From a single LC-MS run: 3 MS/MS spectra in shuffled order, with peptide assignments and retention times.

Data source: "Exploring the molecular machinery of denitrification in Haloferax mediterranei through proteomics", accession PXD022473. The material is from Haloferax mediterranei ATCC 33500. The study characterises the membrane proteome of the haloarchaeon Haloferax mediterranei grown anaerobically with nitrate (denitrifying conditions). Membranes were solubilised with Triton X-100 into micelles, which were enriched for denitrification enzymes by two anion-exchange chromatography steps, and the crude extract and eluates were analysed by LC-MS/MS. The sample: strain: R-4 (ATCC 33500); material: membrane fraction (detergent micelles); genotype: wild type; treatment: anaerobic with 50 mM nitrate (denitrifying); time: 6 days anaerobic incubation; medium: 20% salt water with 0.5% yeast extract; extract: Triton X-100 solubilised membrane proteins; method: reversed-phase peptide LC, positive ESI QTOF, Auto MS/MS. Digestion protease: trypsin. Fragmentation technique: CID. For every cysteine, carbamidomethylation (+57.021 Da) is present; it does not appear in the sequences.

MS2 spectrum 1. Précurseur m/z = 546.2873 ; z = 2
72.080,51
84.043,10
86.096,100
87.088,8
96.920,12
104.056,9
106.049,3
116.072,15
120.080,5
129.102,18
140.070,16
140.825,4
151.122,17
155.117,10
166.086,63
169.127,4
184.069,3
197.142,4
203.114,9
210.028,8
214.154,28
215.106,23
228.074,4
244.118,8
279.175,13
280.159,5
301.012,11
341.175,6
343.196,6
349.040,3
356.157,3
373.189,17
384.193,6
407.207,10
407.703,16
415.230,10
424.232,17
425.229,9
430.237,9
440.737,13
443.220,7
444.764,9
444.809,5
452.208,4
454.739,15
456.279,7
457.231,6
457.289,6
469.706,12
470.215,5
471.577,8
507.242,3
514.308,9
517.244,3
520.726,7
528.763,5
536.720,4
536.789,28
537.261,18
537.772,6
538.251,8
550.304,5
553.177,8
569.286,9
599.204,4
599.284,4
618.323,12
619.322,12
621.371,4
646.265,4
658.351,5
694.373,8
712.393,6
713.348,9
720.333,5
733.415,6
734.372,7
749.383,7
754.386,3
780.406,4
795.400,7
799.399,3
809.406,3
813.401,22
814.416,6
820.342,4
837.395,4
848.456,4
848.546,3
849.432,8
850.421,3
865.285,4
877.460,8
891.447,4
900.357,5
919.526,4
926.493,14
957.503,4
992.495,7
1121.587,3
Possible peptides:
- VDKPQSGTLF [0.95]
Marked peaks: V immonium at 72.080, Q-17 immonium at 84.043, L/I immonium at 86.096, F immonium at 120.080, y1 at 166.086, b2 at 215.106, y2 at 279.175, b3 at 343.196, b8^2+ at 407.207, y8-18^2+ at 430.237, b9-18^2+ at 454.739, prec-17^2+ at 537.772, b5-18 at 550.304, y7 at 749.383, b8-18 at 795.400, b8 at 813.401, b9 at 926.493, y9 at 992.495
RT (min): 46.4

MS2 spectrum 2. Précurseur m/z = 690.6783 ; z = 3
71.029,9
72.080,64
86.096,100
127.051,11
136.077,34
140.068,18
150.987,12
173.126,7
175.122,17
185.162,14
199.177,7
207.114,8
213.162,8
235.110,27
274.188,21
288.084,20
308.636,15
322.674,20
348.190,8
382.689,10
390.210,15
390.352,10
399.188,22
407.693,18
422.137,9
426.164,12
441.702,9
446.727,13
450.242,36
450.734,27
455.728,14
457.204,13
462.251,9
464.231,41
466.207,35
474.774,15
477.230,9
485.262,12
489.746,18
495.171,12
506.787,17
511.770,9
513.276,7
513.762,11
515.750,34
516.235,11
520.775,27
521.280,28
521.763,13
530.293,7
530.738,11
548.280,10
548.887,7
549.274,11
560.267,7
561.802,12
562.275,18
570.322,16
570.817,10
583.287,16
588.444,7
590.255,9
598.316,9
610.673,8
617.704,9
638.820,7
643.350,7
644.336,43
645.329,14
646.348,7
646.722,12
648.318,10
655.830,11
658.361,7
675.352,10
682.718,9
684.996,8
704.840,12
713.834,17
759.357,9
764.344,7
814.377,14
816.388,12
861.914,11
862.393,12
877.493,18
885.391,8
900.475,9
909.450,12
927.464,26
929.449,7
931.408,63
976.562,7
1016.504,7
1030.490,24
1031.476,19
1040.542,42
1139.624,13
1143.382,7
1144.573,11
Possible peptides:
- YALNHQSILVN(deam)GDPASDVR [0.99]
Marked peaks: V immonium at 72.080, L/I immonium at 86.096, Y immonium at 136.077, y1 at 175.122, a2 at 207.114, b2 at 235.110, y2 at 274.188, internal-N(deam)GD at 288.084, y6^2+ at 322.674, b3 at 348.190, b7-17^2+ at 399.188, b7^2+ at 407.693, b8-17^2+ at 455.728, y9-18^2+ at 457.204, b8^2+ at 464.231, y9^2+ at 466.207, b9-18^2+ at 511.770, y10^2+ at 515.750, b9^2+ at 520.775, b9^2+ isotope at 521.280, b10-17^2+ at 561.802, b10^2+ at 570.322, y6 at 644.336, prec-17^3+ at 684.996, b13-18^2+ at 704.840, y7 at 759.357, b7 at 814.377, y8 at 816.388, y16^2+ at 861.914, b8-18 at 909.450, b8 at 927.464, y9 at 931.408, y10 at 1030.490, b9 at 1040.542, b10 at 1139.624
RT (min): 58.6

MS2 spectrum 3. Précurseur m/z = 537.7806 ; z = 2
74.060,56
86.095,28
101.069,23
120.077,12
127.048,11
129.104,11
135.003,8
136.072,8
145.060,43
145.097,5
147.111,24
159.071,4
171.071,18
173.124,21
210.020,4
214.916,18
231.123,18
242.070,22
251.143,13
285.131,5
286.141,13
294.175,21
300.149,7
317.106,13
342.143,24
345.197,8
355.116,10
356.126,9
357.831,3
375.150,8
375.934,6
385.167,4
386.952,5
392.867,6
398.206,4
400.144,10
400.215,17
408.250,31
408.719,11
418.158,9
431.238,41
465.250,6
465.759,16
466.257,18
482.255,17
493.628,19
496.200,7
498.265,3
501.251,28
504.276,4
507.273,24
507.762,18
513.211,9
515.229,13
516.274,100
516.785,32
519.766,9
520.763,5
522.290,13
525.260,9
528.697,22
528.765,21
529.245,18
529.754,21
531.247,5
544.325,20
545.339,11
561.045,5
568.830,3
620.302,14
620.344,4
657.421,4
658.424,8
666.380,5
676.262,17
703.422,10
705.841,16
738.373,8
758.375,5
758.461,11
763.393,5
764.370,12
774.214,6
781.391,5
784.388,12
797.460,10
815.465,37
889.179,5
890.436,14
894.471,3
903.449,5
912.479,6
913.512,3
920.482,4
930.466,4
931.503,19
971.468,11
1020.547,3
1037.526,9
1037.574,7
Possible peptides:
- (carb)-TDGTILHFK [0.90]
Marked peaks: T immonium at 74.060, L/I immonium at 86.095, y1-18 at 129.104, b1 at 145.060, y1 at 147.111, b3 at 317.106, b4-18 at 400.144, y7^2+ at 408.250, b4 at 418.158, y3 at 431.238, y8^2+ at 465.759, y8^2+ isotope at 466.257, b5 at 531.247, y4 at 544.325, y5 at 657.421, y6 at 758.461, b7 at 781.391, y7-18 at 797.460, y7 at 815.465, y8-18 at 912.479
RT (min): 57.5